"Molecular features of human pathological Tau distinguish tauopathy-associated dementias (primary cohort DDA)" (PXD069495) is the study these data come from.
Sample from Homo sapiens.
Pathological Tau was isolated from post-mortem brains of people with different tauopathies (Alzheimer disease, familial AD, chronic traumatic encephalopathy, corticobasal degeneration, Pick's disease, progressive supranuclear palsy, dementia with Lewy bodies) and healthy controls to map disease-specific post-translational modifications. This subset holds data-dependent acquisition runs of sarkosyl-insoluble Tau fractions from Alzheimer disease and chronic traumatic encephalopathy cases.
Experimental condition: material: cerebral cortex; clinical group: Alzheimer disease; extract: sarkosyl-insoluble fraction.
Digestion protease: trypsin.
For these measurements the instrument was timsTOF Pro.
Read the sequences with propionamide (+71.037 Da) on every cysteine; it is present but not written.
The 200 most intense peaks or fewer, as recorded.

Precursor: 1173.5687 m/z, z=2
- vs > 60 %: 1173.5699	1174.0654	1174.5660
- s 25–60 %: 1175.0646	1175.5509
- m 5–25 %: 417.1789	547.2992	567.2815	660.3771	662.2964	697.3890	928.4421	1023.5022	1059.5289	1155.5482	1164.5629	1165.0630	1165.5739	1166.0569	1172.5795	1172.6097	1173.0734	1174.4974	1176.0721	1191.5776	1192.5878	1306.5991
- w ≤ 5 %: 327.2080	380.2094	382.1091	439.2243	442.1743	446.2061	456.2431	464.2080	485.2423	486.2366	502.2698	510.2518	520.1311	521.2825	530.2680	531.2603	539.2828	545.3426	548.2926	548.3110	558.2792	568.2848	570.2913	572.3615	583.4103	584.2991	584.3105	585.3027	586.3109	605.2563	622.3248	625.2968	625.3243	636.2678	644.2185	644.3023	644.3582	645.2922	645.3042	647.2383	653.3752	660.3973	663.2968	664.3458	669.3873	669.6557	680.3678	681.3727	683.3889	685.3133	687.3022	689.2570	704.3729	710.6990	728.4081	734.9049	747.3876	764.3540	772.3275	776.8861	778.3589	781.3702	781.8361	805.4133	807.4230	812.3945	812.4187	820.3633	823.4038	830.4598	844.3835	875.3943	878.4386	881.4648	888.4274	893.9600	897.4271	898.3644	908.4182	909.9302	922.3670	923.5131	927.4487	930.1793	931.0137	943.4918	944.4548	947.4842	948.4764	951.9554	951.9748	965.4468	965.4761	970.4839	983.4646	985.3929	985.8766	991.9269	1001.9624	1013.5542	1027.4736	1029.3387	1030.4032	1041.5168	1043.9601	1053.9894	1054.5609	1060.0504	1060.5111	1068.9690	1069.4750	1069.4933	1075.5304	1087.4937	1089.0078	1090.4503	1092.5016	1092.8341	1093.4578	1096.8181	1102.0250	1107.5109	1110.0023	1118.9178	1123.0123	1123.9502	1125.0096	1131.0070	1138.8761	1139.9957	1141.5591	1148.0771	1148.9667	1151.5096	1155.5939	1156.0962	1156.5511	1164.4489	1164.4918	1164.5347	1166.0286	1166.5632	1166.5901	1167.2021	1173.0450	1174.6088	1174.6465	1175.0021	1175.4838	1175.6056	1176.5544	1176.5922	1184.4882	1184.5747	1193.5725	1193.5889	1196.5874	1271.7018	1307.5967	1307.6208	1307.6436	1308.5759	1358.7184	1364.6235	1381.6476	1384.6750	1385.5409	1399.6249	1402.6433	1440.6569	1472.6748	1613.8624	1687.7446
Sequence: QLENVLDDLDPESAM[Oxidation]LPAGFR
Est. probability: 0.99
Modified residues: oxidation on M15
Elemental formula: C101H160N26O36S
Theoretical neutral mass: 2345.1209 Da
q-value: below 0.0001
Source protein: Tropomodulin-2 (TMOD2, Q9NZR1)
Precursor neutral mass: 2345.123 Da
Order not fixed by the main ion series: Q1-N4, P11-E12, P17-R21
Peaks accounted for:
internal LENV: 456.2431
b4+: 485.2423
y5-NH3+: 530.2680
y5+: 547.2992
b5-NH3+: 567.2815
b5-NH3+ isotope: 568.2848
b5+: 584.2991
y12-NH3++: 645.2922
y6+: 660.3771
a6+: 669.3873
b6-NH3+: 680.3678
b6-NH3+ isotope: 681.3727
b6+: 697.3890
y7+: 807.4230
b7+: 812.4187
y8+: 878.4386
b8+: 927.4487
y9-H2O+: 947.4842
y9-NH3+: 948.4764
y9+: 965.4761
b9-NH3+: 1023.5022
precursor-CH4SO++: 1141.5591
b10+: 1155.5482
b10+ isotope: 1156.5511
precursor-H2O++: 1164.5629
precursor-NH3++: 1165.0630
precursor-NH3++ isotope: 1165.5739
precursor++: 1173.5699
precursor++ isotope: 1174.0654
precursor++ 2nd isotope: 1174.5660
y11+: 1191.5776
y11+ isotope: 1192.5878
y11+ 2nd isotope: 1193.5889
y12+: 1306.5991
y12+ isotope: 1307.5967
b12-NH3+: 1364.6235
b12+: 1381.6476
y13-NH3+: 1402.6433